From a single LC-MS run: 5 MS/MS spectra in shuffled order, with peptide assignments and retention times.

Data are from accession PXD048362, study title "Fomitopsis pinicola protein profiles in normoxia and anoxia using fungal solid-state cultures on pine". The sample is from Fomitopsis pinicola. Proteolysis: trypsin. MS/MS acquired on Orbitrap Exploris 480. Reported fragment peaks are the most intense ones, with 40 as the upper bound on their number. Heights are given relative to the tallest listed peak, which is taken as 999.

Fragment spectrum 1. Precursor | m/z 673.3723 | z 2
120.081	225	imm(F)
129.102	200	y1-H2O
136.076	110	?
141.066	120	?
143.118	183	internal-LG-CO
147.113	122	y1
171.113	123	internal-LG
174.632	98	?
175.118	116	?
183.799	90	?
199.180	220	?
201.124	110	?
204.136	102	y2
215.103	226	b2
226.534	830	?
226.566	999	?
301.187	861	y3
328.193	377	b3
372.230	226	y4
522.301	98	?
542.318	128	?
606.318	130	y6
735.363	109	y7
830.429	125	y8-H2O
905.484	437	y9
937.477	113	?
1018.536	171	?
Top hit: VDILGLESFAPGK (confident, 99%)
Retention time: 86.0 min

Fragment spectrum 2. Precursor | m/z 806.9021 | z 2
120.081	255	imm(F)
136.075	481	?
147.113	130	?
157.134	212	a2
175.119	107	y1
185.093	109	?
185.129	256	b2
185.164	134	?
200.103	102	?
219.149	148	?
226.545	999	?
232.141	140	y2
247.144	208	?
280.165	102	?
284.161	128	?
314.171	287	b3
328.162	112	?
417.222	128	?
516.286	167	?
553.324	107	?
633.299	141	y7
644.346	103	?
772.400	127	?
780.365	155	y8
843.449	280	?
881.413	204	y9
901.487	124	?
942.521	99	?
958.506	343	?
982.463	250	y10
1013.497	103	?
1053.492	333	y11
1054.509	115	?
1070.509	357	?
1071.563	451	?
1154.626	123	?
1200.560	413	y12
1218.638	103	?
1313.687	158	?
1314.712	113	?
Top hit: ALEVFATTFGGSAEGR (confident, 99%)
Likely co-fragmented peptide: IVEPYRVVEVEYVAQQVGQGR (3+, m/z 806.76): y4 at 417.222, y5 at 516.286, y6 at 644.346, y8 at 843.449
Retention time: 72.8 min

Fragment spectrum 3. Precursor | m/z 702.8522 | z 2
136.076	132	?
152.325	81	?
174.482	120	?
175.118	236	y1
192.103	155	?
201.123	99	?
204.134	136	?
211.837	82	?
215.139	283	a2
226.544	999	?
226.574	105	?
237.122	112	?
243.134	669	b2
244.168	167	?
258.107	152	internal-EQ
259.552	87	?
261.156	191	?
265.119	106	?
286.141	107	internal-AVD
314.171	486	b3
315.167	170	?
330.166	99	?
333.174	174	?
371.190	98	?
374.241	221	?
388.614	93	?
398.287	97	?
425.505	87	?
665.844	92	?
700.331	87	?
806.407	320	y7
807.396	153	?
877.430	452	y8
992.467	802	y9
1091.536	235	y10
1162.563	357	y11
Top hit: IEAVDASSVEQTR (confident, 99%)
Retention time: 33.5 min

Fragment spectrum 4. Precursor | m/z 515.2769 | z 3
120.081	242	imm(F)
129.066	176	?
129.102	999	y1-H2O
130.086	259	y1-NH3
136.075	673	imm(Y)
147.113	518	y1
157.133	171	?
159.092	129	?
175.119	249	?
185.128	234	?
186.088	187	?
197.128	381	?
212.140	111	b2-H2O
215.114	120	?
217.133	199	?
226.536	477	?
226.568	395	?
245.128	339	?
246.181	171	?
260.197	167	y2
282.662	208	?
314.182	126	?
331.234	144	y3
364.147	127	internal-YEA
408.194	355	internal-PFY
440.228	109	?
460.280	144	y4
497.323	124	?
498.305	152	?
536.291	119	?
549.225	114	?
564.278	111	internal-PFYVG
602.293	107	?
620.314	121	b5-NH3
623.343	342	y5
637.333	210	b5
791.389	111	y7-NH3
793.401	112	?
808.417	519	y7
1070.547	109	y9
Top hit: TKPFYVGQYEALK (confident, 99%)
Retention time: 47.5 min

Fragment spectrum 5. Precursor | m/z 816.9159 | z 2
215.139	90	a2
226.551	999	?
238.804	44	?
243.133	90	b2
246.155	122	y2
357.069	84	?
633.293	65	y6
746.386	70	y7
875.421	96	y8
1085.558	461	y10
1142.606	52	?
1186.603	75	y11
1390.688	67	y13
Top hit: LEGFTPIELNASDAR (confident, 99%)
Retention time: 71.0 min